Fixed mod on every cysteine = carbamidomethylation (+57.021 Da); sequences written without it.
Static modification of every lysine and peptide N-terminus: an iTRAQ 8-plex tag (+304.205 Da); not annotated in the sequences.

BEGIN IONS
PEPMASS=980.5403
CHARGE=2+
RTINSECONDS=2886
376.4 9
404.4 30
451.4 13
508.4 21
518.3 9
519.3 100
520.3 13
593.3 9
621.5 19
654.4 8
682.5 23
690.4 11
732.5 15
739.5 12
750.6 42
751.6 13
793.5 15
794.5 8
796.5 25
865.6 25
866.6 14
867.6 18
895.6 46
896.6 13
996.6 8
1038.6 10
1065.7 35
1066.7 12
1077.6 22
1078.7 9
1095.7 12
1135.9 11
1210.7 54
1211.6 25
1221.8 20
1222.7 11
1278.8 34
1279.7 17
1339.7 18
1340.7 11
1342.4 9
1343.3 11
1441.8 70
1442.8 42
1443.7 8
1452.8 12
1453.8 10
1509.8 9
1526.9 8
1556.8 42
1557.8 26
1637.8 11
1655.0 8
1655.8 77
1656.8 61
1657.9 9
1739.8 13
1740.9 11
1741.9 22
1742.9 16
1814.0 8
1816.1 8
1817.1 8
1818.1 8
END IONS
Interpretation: VDYGGVTVDELGK [firm, 99%]
Modified residues: only the fixed ones; Calculated monoisotopic mass: 1959.0774 Da
Peak assignments: 519.3 (b2) | 1441.8 (y11) | 1210.7 (b9) | 895.6 (b6) | 1442.8 (y11 isotope) | 750.6 (y4) | 1556.8 (y12) | 1065.7 (y7) | 1278.8 (y10) | 404.4 (b1) | 1557.8 (y12 isotope) | 796.5 (b5) | 865.6 (y5) | 1211.6 (b9 isotope) | 682.5 (b3) | 1077.6 (b8-H2O) | 508.4 (y2) | 1221.8 (y9) | 621.5 (y3) | 1339.7 (b10) | 1279.7 (y10 isotope) | 732.5 (y4-H2O) | 866.6 (y5 isotope) | 896.6 (b6 isotope) | 451.4 (y1) | 520.3 (b2 isotope) | 751.6 (y4 isotope) | 739.5 (b4) | 1095.7 (b8) | 1066.7 (y7 isotope) | 1452.8 (b11) | 1340.7 (b10 isotope) | 1222.7 (y9 isotope) | 1453.8 (b11 isotope) | 1509.8 (b12) | 376.4 (a1) | 1078.7 (b8-H2O isotope) | 996.6 (b7) | 654.4 (a3)

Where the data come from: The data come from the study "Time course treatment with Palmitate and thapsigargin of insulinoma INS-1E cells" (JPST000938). Organism: Rattus rattus. Recorded for this sample: material: INS-1E insulinoma cells; strain: INS-1E. Protein digestion was performed with trypsin. Tandem mass spectra were obtained on LTQ Orbitrap Velos by means of CID fragmentation. Fragments were measured at unit resolution, so match them within 0.5 m/z.